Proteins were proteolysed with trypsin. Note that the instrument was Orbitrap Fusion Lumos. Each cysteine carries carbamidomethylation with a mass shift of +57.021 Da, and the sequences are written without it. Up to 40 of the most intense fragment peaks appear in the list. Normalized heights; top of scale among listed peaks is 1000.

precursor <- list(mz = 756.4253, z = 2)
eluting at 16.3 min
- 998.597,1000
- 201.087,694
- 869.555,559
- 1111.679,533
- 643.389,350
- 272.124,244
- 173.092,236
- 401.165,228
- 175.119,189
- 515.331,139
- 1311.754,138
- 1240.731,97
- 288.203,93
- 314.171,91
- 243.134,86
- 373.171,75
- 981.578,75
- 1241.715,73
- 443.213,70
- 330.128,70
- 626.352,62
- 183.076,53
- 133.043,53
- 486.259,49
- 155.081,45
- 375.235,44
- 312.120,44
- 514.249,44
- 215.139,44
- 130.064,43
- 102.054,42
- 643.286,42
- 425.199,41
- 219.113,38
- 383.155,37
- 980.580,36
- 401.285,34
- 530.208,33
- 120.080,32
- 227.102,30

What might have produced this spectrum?
AEAEIELLQNLLR (prob. 0.99)

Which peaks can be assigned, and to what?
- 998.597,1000 y8
- 201.087,694 b2
- 869.555,559 y7
- 1111.679,533 y9
- 643.389,350 y5
- 272.124,244 b3
- 173.092,236 a2
- 401.165,228 b4
- 175.119,189 y1
- 515.331,139 y4
- 1311.754,138 y11
- 1240.731,97 y10
- 288.203,93 y2
- 314.171,91 int(AEI)
- 243.134,86 int(EI)
- 373.171,75 a4
- 981.578,75 y8-NH3
- 1241.715,73 none
- 443.213,70 int(EAEI)
- 330.128,70 int(EAE)
- 626.352,62 y5-NH3
- 183.076,53 b2-H2O
- 133.043,53 none
- 486.259,49 none
- 155.081,45 none
- 375.235,44 none
- 312.120,44 int(EAE-H2O)
- 514.249,44 b5
- 215.139,44 int(EI-CO)
- 130.064,43 none
- 102.054,42 imm. E
- 643.286,42 b6
- 425.199,41 none
- 219.113,38 none
- 383.155,37 b4-H2O
- 980.580,36 y8-H2O
- 401.285,34 y3
- 530.208,33 none
- 120.080,32 none
- 227.102,30 none

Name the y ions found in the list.
y1, y2, y3, y4, y5, y7, y8, y9, y10 and y11.

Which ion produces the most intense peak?
Peak m/z 998.597 -> y8: the last 8 residues (ELLQNLLR), charge 1+.

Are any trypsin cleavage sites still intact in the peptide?
Zero.